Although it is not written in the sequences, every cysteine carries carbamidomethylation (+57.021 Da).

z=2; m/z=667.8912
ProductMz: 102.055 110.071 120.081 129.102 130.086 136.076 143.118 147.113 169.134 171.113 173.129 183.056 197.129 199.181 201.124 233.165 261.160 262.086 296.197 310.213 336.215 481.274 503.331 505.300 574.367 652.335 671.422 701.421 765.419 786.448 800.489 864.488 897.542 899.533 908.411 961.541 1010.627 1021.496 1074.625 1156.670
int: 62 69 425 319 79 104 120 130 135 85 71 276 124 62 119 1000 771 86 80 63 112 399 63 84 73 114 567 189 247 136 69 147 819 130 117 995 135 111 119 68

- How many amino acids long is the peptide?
  Residues: 12.

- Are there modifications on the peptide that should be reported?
  The answer is yes: oxidation on M7.

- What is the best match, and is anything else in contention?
  FIIPVLM(+15.99)GTSLK (high, 99%)

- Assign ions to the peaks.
  120.081 (imm(F)) | 129.102 (y1-H2O) | 130.086 (y1-NH3) | 147.113 (y1) | 169.134 (int. PV-CO) | 173.129 (int. SL-CO) | 197.129 (int. PV) | 201.124 (int. SL) | 233.165 (a2) | 261.160 (b2) | 310.213 (int. IPV) | 481.274 (y9 2+) | 505.300 (y5) | 652.335 (y6) | 701.421 (y7-CH4SO) | 765.419 (y7) | 800.489 (y8-CH4SO) | 864.488 (y8) | 897.542 (y9-CH4SO) | 961.541 (y9) | 1010.627 (y10-CH4SO) | 1074.625 (y10)